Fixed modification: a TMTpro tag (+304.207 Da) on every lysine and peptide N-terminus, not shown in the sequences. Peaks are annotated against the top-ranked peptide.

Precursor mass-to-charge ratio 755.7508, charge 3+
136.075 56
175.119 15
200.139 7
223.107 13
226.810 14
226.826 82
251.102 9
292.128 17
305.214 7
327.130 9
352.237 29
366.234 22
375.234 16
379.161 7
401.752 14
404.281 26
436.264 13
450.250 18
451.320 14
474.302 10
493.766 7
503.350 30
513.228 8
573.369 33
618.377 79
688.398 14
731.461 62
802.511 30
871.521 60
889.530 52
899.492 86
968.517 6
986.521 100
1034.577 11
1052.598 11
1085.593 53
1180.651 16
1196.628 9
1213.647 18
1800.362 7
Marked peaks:
ion	m/z
y1	175.119
y3	375.234
y4	474.302
y5	573.369
y6	688.398
y8	899.492
y8++	450.250
y9	986.521
y9++	493.766
y10	1085.593
y11	1213.647
b1	404.281
b2	503.350
b3	618.377
b4	731.461
b6	889.530
b7	1052.598
b8	1180.651
y9-H2O	968.517
y11-NH3	1196.628
b6-H2O	871.521
b7-H2O	1034.577
int(SY-CO)	223.107
int(SY)	251.102
int(YQ)	292.128
int(PND)	327.130
int(SYQ)	379.161
Imm-Y	136.075
whole tag	305.214
Proposed peptide: VVN[+0.9840]IASYQVSPNDVVSIR
Posterior probability: 0.99
Formula: C94[13C]7H166N24[15N]2O32; Theoretical neutral mass: 2264.2337 Da; Error: -1.4 ppm; Residues the ladder does not order: A5-S6, P11-N12, S16-I17

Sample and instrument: Proteolytic enzyme: trypsin. MS instrument: Orbitrap Fusion Lumos.